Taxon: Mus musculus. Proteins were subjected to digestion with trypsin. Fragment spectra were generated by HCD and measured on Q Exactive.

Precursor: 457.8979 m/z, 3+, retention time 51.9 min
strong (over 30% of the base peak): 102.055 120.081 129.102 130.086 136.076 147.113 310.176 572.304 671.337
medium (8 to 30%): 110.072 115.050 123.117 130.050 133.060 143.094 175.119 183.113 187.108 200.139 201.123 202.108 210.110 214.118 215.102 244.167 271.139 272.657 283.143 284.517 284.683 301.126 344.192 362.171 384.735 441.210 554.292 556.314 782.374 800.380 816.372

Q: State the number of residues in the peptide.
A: It has 10 residues.

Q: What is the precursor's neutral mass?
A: In daltons, 1370.672, from (m/z − 1.00728) × 3.

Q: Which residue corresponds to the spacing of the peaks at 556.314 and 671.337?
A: It works out to 115.023, which fits aspartate (D) (residue mass 115.027).

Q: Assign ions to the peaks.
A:
y1 +K: 147.113
y2 +Y: 310.176
y4 +VF: 556.314
y5 +D: 671.337
y6 +E: 800.380
b2 +TK(gg): 344.192
b4 +DI: 572.304
b6 +ED: 816.372
y1-H2O: 129.102
y1-NH3: 130.086
y6-H2O: 782.374
b3-H2O: 441.210
b4-H2O: 554.292
internal DV-CO: 187.108
internal DV: 215.102
internal DVF: 362.171
immonium E: 102.055
immonium F: 120.081
immonium Y: 136.076

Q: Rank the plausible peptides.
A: TK(gg)DIEDVFYK
Confidence: confident, 99%

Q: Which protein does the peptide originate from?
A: Serine/arginine-rich splicing factor 1 (Srsf1, Q6PDM2), residues 29 to 38.

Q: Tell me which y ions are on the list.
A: y1, y2, y4, y5 and y6.

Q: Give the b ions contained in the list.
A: b2, b4 and b6.